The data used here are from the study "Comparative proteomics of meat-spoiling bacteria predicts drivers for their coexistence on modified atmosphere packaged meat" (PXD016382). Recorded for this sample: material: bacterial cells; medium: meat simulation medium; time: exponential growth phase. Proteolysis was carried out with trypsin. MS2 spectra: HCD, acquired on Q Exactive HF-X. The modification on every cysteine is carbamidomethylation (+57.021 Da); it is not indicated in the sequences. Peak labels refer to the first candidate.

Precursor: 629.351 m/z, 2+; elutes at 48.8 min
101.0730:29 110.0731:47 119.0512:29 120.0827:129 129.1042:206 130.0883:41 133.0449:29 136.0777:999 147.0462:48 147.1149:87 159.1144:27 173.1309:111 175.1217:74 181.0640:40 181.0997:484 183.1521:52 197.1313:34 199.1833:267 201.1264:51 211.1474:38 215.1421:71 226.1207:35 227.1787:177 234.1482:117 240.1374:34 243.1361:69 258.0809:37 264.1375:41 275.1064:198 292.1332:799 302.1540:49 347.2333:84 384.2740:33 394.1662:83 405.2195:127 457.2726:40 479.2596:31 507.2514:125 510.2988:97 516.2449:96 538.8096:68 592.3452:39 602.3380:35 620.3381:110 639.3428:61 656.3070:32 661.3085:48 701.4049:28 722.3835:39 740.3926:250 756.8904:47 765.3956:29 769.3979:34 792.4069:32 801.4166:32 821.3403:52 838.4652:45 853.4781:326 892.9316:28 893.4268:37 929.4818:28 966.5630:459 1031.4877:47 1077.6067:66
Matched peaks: y1 +K 147.1149, y2 +S 234.1482, y3 +I 347.2333, y4 +Y 510.2988, y5 +E 639.3428, y6 +T 740.3926, y7 +I 853.4781, y8 +I 966.5630, b2 +YQ 292.1332, b3 +I 405.2195, y1-H2O 129.1042, y1-NH3 130.0883, y6-H2O 722.3835, y9-NH3 1077.6067, y9-H2O 2+ 538.8096, b2-NH3 275.1064, a2 264.1375, precursor-H2O 2+ 620.3381, int. IS-CO 173.1309, int. IT-H2O 197.1313, int. II-CO 199.1833, int. IS 201.1264, int. IT 215.1421, int. II 227.1787, int. TEY 394.1662, int. IITE 457.2726, int. ITEY 507.2514, imm. Q 101.0730, imm. Y 136.0777
Interpretation: YQIITEYISK (confidence 0.99)
Modified residues: none
Elemental formula: C59H92N12O18
Measured neutral mass: 1256.687 Da
Stretches of unproven order: Y1-Q2